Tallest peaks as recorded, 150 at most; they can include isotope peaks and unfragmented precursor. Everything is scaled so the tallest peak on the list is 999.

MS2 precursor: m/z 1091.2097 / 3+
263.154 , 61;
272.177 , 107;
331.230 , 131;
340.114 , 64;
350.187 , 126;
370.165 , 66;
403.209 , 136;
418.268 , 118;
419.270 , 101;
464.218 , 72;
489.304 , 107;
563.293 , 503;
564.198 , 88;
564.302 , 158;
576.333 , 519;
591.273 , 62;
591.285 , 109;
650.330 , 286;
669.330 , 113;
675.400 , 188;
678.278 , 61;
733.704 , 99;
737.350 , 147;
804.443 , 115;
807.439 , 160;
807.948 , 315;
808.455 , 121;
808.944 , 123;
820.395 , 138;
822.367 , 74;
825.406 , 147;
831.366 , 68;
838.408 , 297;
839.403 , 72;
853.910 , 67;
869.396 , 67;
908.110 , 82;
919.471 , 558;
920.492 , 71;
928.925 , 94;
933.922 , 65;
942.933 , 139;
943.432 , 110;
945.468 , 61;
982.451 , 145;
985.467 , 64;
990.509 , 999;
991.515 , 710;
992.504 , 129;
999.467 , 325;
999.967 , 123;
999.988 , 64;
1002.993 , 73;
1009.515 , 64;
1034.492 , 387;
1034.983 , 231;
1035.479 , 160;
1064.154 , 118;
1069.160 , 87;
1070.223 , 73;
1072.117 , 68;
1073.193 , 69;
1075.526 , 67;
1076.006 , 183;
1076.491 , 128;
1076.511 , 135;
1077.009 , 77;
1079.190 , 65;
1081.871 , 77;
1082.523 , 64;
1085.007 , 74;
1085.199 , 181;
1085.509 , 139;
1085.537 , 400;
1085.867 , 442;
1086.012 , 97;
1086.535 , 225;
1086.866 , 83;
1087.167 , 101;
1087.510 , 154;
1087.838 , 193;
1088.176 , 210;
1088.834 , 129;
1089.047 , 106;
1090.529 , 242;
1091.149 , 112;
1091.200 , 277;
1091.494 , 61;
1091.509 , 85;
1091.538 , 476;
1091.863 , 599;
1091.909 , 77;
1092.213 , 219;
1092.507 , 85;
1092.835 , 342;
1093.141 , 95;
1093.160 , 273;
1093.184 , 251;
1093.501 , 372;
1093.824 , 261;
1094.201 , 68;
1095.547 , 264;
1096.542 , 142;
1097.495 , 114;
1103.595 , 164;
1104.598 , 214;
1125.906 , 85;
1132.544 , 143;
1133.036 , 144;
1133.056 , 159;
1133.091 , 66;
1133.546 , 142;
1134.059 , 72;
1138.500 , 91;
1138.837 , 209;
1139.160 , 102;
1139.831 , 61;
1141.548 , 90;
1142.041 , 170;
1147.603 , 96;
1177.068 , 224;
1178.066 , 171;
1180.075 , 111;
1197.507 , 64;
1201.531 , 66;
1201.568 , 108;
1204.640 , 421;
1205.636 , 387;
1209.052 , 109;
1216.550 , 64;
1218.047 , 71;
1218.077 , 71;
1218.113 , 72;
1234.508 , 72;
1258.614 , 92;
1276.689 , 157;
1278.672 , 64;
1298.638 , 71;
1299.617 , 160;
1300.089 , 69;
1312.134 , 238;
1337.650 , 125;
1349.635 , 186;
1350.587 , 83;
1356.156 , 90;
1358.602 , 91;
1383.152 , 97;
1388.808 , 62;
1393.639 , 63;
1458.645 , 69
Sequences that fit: unknown
Observed mass: 3270.607 Da

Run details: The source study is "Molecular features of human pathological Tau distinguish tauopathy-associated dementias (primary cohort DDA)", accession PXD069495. Sample species: Homo sapiens. Sample conditions: material: cerebral cortex; clinical group: chronic traumatic encephalopathy; extract: sarkosyl-insoluble fraction. Digestion was done with trypsin. Measured on timsTOF Pro.